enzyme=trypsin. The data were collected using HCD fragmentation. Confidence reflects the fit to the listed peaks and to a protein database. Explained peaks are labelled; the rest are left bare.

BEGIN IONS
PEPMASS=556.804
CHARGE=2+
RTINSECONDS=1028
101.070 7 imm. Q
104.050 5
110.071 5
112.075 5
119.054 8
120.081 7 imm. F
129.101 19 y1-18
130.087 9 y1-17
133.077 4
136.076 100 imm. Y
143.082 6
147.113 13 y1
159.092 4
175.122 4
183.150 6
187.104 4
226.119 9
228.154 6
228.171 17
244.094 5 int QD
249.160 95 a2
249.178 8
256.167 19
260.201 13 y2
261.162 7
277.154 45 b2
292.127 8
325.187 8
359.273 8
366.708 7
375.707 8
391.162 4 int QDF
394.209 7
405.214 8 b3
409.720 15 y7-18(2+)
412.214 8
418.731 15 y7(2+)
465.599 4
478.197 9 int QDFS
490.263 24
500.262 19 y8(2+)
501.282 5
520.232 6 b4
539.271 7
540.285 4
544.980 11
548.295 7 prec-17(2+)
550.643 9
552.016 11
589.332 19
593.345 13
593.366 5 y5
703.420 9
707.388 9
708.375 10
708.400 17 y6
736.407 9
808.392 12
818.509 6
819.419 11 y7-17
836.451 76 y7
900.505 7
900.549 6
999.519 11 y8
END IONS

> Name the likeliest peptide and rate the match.
LYQDFSVLK (confidence 99%)

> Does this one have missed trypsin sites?
None were missed.